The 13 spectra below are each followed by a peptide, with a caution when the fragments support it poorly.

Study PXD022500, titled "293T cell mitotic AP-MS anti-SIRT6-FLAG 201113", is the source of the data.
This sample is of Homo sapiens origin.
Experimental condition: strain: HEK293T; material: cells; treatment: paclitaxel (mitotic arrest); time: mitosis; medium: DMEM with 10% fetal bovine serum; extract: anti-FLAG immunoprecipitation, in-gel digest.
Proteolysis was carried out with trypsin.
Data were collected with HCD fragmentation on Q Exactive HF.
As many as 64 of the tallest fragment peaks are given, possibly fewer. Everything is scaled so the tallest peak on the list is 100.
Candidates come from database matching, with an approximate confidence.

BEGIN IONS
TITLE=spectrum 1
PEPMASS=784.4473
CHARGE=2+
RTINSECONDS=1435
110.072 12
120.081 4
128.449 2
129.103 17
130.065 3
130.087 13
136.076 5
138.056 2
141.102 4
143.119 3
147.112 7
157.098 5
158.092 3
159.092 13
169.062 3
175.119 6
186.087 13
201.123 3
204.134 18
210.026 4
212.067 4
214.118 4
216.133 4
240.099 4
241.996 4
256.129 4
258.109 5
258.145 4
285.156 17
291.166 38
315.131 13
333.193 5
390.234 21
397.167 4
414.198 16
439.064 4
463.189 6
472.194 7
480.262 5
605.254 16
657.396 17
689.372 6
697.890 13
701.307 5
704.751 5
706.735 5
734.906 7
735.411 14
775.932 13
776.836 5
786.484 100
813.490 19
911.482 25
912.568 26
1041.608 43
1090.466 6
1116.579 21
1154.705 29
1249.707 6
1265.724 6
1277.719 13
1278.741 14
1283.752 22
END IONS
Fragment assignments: no ion series assigned
Candidate: unidentified
Observed mass: 1566.880 Da

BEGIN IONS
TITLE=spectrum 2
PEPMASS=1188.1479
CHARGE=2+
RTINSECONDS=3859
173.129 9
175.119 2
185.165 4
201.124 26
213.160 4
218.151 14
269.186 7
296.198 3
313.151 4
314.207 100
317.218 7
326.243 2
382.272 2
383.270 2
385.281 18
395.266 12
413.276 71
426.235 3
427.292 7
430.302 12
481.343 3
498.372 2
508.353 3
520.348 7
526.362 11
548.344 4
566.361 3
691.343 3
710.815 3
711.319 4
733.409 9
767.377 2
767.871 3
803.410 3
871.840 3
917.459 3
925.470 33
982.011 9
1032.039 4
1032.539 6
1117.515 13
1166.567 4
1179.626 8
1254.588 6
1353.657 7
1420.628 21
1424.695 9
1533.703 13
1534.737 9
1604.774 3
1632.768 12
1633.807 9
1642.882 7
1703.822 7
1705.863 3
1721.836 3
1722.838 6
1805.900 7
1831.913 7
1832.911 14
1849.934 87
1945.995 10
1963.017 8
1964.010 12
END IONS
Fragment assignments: 218.151 is y_2 +AK, 317.218 is y_3 +V, 430.302 is y_4 +L, 733.409 is y_7 +STD, 1254.588 is y_12, 1353.657 is y_13 +V, 1424.695 is y_14 +A, 1849.934 is y_18, 925.470 is y_18^2, 1963.017 is y_19 +I, 982.011 is y_19^2, 201.124 is b_2 +SL, 314.207 is b_3 +L, 413.276 is b_4 +V, 526.362 is b_5 +I, 1642.882 is b_16, 1945.995 is b_19 +STD, 1831.913 is y_18-18, 1832.911 is y_18-17, 296.198 is b_3-18, 395.266 is b_4-18, 508.353 is b_5-18, 173.129 is a_2, 385.281 is a_4, 1179.626 is parent-17^2, 185.165 is int. LV-28, 213.160 is int. LV, 313.151 is int. PNT, 326.243 is int. LLV, 426.235 is int. IPNT, 1964.010 is y_19 isotope
Candidate: SLLVIPNTLAVNAAQDSTDLVAK, carrying a sodium ion in place of a proton (+21.982 Da) at an undetermined site
Confidence in the match: strong
Observed mass: 2374.281 Da

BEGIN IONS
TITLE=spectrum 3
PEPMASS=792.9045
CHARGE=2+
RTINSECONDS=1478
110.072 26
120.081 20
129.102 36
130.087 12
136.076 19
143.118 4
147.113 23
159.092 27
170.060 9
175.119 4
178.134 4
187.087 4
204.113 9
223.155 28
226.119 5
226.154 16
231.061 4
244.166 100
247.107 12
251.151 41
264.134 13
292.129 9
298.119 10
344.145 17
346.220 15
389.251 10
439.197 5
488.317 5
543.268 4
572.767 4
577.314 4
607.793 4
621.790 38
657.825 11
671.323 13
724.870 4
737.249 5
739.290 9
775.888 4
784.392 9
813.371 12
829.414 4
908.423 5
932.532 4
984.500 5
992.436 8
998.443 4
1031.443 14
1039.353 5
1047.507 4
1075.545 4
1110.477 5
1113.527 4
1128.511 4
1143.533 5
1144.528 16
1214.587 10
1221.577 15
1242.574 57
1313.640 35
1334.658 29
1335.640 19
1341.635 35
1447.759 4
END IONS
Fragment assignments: 147.113 is y_1 +K, 244.166 is y_2 +P, 908.423 is y_8, 1221.577 is y_11 +NQA, 1334.658 is y_12 +L, 1447.759 is y_13 +L, 251.151 is b_2 +HL, 984.500 is b_9, 1113.527 is b_10 +E, 1242.574 is b_11 +E, 621.790 is b_11^2, 1341.635 is b_12 +V, 671.323 is b_12^2, 129.102 is y_1-18, 130.087 is y_1-17, 226.154 is y_2-18, 346.220 is b_3-18, 223.155 is a_2, 1313.640 is a_12, 784.392 is parent-17^2, 110.072 is immonium H
Candidate: HLLNQAVGEEEVPK and a sodium ion in place of a proton (+21.982 Da), position not fixed by the fragments
Confidence in the match: strong
Observed mass: 1583.794 Da

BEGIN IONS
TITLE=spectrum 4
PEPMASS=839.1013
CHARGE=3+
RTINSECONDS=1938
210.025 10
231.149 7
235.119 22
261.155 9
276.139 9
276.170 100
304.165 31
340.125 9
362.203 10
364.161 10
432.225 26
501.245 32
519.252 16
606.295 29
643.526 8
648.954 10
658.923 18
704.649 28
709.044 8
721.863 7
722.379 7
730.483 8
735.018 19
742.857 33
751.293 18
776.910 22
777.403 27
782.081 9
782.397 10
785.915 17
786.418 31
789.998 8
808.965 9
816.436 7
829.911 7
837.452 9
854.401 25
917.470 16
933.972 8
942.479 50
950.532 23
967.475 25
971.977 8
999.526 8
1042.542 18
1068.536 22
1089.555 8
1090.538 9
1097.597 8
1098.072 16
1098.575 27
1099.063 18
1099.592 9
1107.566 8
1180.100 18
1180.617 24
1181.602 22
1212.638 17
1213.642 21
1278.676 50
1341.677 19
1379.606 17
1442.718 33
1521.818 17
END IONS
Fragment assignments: 261.155 is y_2 +NK, 362.203 is y_3 +T, 854.401 is y_7, 967.475 is y_8 +L, 1068.536 is y_9 +T, 1181.602 is y_10 +L, 1278.676 is y_11 +P, 942.479 is y_16^2, 1042.542 is y_18^2 +SL, 1180.100 is y_20^2 +FQ, 304.165 is b_2 +(cam)-VF, 432.225 is b_3 +Q, 519.252 is b_4 +S, 816.436 is y_14-18^2, 933.972 is y_16-17^2, 1098.072 is y_19-17^2, 501.245 is b_4-18, 276.170 is a_2, 235.119 is int. PH, 364.161 is int. PHE, 606.295 is int. PHENK, 1098.575 is y_19-17^2 isotope
Candidate: (cam)-VFQSLPHENKPLTLSNYQTNK
Confidence in the match: strong
Cleavages seen: 12 of 20
Observed mass: 2514.282 Da

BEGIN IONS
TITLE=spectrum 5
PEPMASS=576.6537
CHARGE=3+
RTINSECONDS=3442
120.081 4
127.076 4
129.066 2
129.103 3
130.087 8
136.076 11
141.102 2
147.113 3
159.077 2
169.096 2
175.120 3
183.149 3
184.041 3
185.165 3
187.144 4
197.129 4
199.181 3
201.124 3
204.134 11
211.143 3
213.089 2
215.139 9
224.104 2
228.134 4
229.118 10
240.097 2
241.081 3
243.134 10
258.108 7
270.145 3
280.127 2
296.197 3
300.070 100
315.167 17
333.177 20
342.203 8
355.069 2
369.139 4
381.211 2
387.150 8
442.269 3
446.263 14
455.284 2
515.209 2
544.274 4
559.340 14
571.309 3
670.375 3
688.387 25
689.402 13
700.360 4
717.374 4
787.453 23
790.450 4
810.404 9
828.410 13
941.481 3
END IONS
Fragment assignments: 147.113 is y_1 +K, 333.177 is y_2 +E(cam), 446.263 is y_3 +I, 559.340 is y_4 +L, 688.387 is y_5 +E, 787.453 is y_6 +V, 215.139 is b_2 +LT, 442.269 is b_4 +VQ, 571.309 is b_5 +E, 700.360 is b_6 +E, 828.410 is b_7 +Q, 941.481 is b_8 +I, 129.103 is y_1-18, 130.087 is y_1-17, 315.167 is y_2-18, 670.375 is y_5-18, 197.129 is b_2-18, 296.197 is b_3-18, 810.404 is b_7-18, 187.144 is a_2, 201.124 is int. TV, 228.134 is int. VQ, 229.118 is int. VE, 240.097 is int. QE-18, 243.134 is int. EL, 258.108 is int. QE, 342.203 is int. IVE, 369.139 is int. QEE-18, 387.150 is int. QEE, 455.284 is int. IVEL, 515.209 is int. QEEQ
Candidate: LTVQEEQIVELIE(cam)K
Confidence in the match: moderate
Observed mass: 1726.939 Da

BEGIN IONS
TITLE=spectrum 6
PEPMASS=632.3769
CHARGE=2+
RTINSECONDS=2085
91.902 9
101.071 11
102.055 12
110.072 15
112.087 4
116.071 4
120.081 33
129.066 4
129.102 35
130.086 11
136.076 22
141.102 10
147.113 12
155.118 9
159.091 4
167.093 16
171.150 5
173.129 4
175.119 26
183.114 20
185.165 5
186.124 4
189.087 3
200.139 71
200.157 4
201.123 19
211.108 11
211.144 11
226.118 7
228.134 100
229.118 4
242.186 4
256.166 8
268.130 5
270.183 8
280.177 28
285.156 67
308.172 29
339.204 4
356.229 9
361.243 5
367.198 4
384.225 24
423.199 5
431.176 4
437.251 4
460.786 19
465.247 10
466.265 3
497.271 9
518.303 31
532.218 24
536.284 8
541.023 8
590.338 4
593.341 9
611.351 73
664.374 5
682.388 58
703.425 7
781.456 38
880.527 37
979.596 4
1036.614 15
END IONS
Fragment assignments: 147.113 is y_1 +K, 361.243 is y_3 +TL, 611.351 is y_5 +PH(ox), 682.388 is y_6 +A, 781.456 is y_7 +V, 880.527 is y_8 +V, 979.596 is y_9 +V, 1036.614 is y_10 +G, 228.134 is b_2 +NL, 285.156 is b_3 +G, 384.225 is b_4 +V, 129.102 is y_1-18, 130.086 is y_1-17, 242.186 is y_2-18, 497.271 is y_4-17, 593.341 is y_5-18, 664.374 is y_6-18, 211.108 is b_2-17, 268.130 is b_3-17, 367.198 is b_4-17, 466.265 is b_5-17, 200.139 is a_2, 356.229 is a_4, 256.166 is int. GVV, 270.183 is int. LGV, 423.199 is int. APH(ox)T, 465.247 is int. PH(ox)TL, 110.072 is immonium H
Candidate: NLGVVVAPH(ox)TLK
Confidence in the match: moderate
Also possible: NLGVVVAP(ox)HTLK [very weak]
Observed mass: 1262.739 Da

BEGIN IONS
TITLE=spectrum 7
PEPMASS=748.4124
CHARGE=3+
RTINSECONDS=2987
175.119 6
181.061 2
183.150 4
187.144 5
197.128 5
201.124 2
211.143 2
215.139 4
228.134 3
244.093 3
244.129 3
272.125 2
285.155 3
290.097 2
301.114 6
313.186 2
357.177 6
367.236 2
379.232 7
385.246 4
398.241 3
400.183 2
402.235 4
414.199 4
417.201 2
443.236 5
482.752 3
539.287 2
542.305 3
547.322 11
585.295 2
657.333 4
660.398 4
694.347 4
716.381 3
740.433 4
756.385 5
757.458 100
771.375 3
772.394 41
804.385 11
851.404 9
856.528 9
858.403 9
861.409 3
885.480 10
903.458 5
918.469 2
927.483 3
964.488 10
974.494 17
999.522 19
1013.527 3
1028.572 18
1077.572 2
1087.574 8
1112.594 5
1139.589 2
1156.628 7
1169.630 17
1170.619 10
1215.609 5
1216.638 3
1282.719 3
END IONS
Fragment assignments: 175.119 is y_1 +R, 547.322 is y_5, 660.398 is y_6 +L, 757.458 is y_7 +P, 379.232 is y_7^2, 856.528 is y_8 +V, 1028.572 is y_9 +D(cam), 1156.628 is y_10 +Q, 756.385 is b_7, 903.458 is b_8 +F, 974.494 is b_9 +A, 1087.574 is b_10 +L, 694.347 is b_12^2 +QD(cam), 740.433 is y_7-17, 539.287 is b_5-17, 183.150 is int. PL-28, 197.128 is int. VP, 201.124 is int. LS, 211.143 is int. PL, 244.093 is int. QD, 244.129 is int. D(cam)V-28, 272.125 is int. D(cam)V, 301.114 is int. QD(cam), 313.186 is int. ALQ, 400.183 is int. QD(cam)V, 414.199 is int. LQD(cam)
Candidate: IKAQDEAFALQD(cam)VPLSSVVR
Confidence in the match: strong
Cleavages seen: 10 of 19
Observed mass: 2242.215 Da

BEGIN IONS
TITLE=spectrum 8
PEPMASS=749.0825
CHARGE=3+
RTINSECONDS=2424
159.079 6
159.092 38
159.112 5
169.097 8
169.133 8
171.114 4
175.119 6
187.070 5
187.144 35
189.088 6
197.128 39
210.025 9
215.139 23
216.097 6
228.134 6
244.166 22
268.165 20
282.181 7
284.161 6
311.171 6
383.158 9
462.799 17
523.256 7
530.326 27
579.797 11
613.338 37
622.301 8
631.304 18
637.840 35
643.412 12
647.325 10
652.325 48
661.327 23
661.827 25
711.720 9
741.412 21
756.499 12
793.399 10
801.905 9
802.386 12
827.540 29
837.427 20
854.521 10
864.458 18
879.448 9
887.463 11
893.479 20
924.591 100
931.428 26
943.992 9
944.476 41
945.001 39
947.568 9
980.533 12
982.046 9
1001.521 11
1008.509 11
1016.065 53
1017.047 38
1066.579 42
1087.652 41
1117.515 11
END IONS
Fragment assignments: 530.326 is y_5, 643.412 is y_6 +I, 756.499 is y_7 +L, 827.540 is y_8 +A, 924.591 is y_9 +P, 462.799 is y_9^2, 1087.652 is y_10 +Y, 945.001 is y_17^2, 980.533 is y_18^2 +A, 1016.065 is y_19^2 +A, 1066.579 is y_20^2 +T, 215.139 is b_2 +IT, 579.797 is b_11^2, 661.327 is b_12^2 +Y, 801.905 is b_15^2 +PAL, 943.992 is b_18^2 +IGN, 197.128 is b_2-18, 268.165 is b_3-18, 652.325 is b_12-18^2, 793.399 is b_15-17^2, 187.144 is a_2, 169.097 is int. PA, 171.114 is int. GL, 216.097 is int. SQ, 228.134 is int. NL, 282.181 is int. PAL, 661.827 is b_12^2 isotope
Candidate: ITAASQEHGLKYPALIGNLVK, carrying a sodium ion in place of a proton (+21.982 Da) at an undetermined site
Confidence in the match: strong
Observed mass: 2244.226 Da

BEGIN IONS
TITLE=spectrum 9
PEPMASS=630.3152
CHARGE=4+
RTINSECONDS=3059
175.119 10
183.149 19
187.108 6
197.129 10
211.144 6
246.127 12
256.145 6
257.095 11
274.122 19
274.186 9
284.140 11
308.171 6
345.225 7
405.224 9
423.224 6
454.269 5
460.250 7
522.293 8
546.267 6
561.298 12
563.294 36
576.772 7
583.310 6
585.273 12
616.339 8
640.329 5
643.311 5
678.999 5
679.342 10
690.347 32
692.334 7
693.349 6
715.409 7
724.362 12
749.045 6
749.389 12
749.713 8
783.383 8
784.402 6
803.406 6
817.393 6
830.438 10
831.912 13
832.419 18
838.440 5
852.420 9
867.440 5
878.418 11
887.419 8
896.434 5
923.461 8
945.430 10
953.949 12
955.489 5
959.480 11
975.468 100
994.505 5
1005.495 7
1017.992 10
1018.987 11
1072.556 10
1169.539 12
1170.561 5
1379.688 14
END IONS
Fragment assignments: 175.119 is y_1 +R, 563.294 is y_5, 692.334 is y_6 +E, 878.418 is y_7 +W, 975.468 is y_8 +P, 1169.539 is y_9 +H(cam), 585.273 is y_9^2, 1379.688 is y_11 +PI, 690.347 is y_11^2, 783.383 is y_12^2 +W, 831.912 is y_13^2 +P, 896.434 is y_14^2 +E, 953.949 is y_15^2 +D, 1017.992 is y_16^2 +K, 678.999 is y_16^3, 749.045 is y_18^3 +PL, 274.122 is b_2 +LC(cam), 546.267 is y_5-17, 945.430 is y_15-17^2, 246.127 is a_2, 183.149 is int. PL-28, 211.144 is int. PL, 256.145 is int. PW-28, 284.140 is int. PW, 308.171 is int. IH(cam), 405.224 is int. PIH(cam), 454.269 is int. PLKD, 583.310 is int. PLKDE, 832.419 is y_13^2 isotope
Candidate: LC(cam)PLKDEPWPIH(cam)PWEPGSFR
Confidence in the match: strong
Cleavages seen: 13 of 19
Observed mass: 2517.232 Da

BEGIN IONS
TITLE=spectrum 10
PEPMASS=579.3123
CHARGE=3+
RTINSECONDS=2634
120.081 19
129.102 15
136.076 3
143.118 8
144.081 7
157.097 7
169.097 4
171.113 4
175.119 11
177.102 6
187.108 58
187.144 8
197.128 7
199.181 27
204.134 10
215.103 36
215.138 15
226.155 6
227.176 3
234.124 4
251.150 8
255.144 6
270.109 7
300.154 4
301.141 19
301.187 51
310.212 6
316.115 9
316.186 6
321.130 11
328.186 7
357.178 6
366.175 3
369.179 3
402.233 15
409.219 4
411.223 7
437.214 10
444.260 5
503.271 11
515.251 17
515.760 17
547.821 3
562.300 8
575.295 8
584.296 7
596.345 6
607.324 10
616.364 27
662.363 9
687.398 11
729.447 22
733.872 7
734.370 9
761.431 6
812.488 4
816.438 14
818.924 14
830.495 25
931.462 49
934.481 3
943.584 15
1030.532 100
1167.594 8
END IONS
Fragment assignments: 175.119 is y_1 +R, 444.260 is y_4 +TAP, 662.363 is y_6 +FA, 761.431 is y_7 +V, 1030.532 is y_9 +PD(cam), 1167.594 is y_10 +H, 584.296 is y_10^2, 733.872 is y_13^2 +ADL, 818.924 is y_15^2 +GL, 157.097 is b_2 +VG, 255.144 is y_2-17, 575.295 is y_10-18^2, 129.102 is a_2, 300.154 is int. LAD, 357.178 is int. GLAD, 366.175 is int. DLH, 369.179 is int. PD(cam)V, 437.214 is int. ADLH, 120.081 is immonium F, 734.370 is y_13^2 isotope
Candidate: VGLADLHPD(cam)VFATAPR
Confidence in the match: moderate
Observed mass: 1734.915 Da

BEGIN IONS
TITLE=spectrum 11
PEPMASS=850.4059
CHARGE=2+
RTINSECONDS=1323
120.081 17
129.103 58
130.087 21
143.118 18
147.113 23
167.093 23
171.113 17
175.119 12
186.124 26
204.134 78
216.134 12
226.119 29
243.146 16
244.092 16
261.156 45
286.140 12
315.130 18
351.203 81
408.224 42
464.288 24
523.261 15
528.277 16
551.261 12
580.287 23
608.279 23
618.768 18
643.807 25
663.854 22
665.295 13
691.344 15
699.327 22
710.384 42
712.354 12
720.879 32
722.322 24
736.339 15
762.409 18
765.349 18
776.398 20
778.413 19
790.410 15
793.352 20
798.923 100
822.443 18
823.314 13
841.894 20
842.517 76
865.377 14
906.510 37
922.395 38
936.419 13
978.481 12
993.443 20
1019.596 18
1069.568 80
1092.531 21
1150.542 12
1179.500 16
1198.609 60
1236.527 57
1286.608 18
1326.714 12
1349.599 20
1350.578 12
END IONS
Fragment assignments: no ion series assigned
Candidate: no peptide assigned
Observed mass: 1698.797 Da

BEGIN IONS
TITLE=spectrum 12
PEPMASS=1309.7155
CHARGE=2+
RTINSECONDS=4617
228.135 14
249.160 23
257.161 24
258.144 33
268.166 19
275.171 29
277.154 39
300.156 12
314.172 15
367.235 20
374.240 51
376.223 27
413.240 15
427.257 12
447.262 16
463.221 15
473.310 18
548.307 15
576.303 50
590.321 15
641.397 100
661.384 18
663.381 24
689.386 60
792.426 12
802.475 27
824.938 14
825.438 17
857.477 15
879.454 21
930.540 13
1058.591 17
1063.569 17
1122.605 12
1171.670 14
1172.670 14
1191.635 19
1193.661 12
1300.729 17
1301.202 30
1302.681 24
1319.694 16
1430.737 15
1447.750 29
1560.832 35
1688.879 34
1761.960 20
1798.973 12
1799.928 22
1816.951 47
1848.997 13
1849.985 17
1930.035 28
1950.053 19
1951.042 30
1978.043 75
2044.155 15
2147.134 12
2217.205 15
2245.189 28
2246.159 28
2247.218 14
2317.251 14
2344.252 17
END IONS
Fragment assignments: 275.171 is y_2 +QK, 374.240 is y_3 +V, 473.310 is y_4 +V, 641.397 is y_6 +PA, 792.426 is y_7 +E(na), 879.454 is y_8 +S, 1063.569 is y_10 +AL, 1191.635 is y_11 +Q, 1319.694 is y_12 +Q, 1447.750 is y_13 +Q, 1560.832 is y_14 +L, 1688.879 is y_15 +Q, 1816.951 is y_16 +Q, 1930.035 is y_17 +I, 277.154 is b_2 +IY, 376.223 is b_3 +V, 447.262 is b_4 +A, 576.303 is b_5 +E, 689.386 is b_6 +L, 802.475 is b_7 +I, 1058.591 is b_9 +QQ, 1171.670 is b_10 +L, 2245.189 is b_20, 2344.252 is b_21 +V, 257.161 is y_2-18, 258.144 is y_2-17, 1799.928 is y_16-17, 249.160 is a_2, 548.307 is a_5, 1301.202 is parent-17^2, 228.135 is int. VQ, 268.166 is int. PAV, 300.156 is int. VAE, 314.172 is int. AEL, 367.235 is int. PAVV, 413.240 is int. VAEL, 427.257 is int. AELI, 463.221 is int. YVAE, 1172.670 is b_10 isotope
Candidate: IYVAELIQQLQQQALSEPAVVQK with a sodium ion in place of a proton (+21.982 Da); the site is not settled
Confidence in the match: strong
Observed mass: 2617.416 Da

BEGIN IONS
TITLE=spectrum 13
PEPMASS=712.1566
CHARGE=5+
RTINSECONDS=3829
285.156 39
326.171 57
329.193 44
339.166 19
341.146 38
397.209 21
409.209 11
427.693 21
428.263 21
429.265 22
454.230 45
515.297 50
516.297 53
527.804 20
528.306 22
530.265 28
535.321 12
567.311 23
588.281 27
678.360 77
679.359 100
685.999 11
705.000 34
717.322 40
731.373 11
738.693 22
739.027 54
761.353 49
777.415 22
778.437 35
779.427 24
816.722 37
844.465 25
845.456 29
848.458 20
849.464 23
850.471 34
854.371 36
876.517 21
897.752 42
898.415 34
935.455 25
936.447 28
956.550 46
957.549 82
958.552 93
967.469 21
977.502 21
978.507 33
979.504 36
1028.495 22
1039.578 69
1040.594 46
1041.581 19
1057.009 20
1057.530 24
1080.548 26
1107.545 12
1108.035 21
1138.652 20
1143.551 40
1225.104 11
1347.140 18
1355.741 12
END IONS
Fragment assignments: 588.281 is y_4, 717.322 is y_5 +E, 854.371 is y_6 +H, 427.693 is y_6^2, 967.469 is y_7 +I, 1080.548 is y_8 +L, 1028.495 is y_16^2, 685.999 is y_16^3, 1057.009 is y_17^2 +G, 705.000 is y_17^3, 1107.545 is y_18^2 +T, 738.693 is y_18^3, 816.722 is y_20^3 +YA, 897.752 is y_22^3 +GW, 935.455 is y_23^3 +L, 849.464 is b_8-17, 739.027 is y_18^3 isotope
Candidate: VSPNELILGWYATGH(cam)DITEHSVLIHEYYSR
Confidence in the match: very weak
Also possible: VSPNELILGWYATGHDITEH(cam)SVLIHEYYSR [very weak]; VSPNELILGWYATGHDITE(cam)HSVLIHEYYSR [very weak]; VSPNELILGWYATGHD(cam)ITEHSVLIHEYYSR [very weak]
Observed mass: 3555.747 Da